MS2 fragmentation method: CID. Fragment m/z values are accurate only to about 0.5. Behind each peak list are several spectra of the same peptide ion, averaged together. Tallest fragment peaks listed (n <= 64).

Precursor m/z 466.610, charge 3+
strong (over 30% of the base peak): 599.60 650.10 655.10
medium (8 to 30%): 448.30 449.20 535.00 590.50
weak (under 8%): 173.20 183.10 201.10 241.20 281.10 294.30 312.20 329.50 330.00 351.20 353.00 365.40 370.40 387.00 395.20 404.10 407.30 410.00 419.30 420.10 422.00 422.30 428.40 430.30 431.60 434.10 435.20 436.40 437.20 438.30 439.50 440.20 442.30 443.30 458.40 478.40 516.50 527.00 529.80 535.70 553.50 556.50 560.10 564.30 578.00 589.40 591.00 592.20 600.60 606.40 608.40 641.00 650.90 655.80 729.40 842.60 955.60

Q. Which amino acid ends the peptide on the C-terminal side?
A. Residue: lysine (K).

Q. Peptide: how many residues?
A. 12 amino acid residues.

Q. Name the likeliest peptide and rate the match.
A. VTEILLHQLGFK (0.99)

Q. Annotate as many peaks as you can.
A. 173.20 is a2, 201.10 is b2, 365.40 is y6^2, 422.00 is y7^2, 478.40 is y8^2, 535.00 is y9^2, 590.50 is y10-H2O^2, 599.60 is y10^2, 641.00 is y11-H2O^2, 650.10 is y11^2, 729.40 is y6

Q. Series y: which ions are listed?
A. y6, y7, y8, y9, y10 and y11.

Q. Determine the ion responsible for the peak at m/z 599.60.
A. m/z 599.60 = y10^2; the last 10 residues (EILLHQLGFK), charge 2+.

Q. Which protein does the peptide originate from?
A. Exocyst complex component exo84 (exo84, O14226), residues 425 to 436.

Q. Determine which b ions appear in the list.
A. b2.